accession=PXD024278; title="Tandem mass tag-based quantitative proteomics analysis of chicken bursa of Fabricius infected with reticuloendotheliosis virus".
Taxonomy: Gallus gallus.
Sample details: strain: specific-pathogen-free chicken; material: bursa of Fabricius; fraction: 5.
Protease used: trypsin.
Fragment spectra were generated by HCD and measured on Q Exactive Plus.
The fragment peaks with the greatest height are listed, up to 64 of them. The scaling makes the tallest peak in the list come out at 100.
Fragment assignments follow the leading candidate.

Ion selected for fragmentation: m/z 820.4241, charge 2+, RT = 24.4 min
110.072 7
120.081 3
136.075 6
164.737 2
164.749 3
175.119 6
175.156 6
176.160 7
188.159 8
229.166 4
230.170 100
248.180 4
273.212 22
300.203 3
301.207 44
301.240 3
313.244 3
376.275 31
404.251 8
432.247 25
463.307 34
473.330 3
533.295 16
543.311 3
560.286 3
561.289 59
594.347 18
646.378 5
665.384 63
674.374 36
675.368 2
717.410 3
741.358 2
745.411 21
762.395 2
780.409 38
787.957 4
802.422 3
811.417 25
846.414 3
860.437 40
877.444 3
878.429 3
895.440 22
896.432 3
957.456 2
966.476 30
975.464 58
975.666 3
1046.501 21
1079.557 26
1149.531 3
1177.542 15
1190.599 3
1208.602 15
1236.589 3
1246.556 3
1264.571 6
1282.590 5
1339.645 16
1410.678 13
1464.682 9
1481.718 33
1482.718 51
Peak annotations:
376.275 y1+
463.307 y2+
594.347 y3+
665.384 y4+
780.409 y5+
895.440 y6+
966.476 y7+
1079.557 y8+
1208.602 y9+
1339.645 y10+
301.207 b1+
432.247 b2+
561.289 b3+
674.374 b4+
745.411 b5+
860.437 b6+
975.464 b7+
1046.501 b8+
1177.542 b9+
1264.571 b10+
762.395 y5-H2O+
1190.599 y9-H2O+
957.456 b7-H2O+
1246.556 b10-H2O+
273.212 a1+
404.251 a2+
533.295 a3+
646.378 a4+
811.417 parent-H2O++
230.170 whole tag
Proposed sequence: [TMT6plex]-AMELADDAMSK[TMT6plex] [99%]
PTMs: a TMT 6/10/11-plex tag on the N-terminus and a TMT 6/10/11-plex tag on K11 | Monoisotopic mass: 1638.8363 Da | Intensity explained: 79% | Cleavages seen: 10 of 10 | Species: Gallus gallus | Neutral mass: 1638.834 Da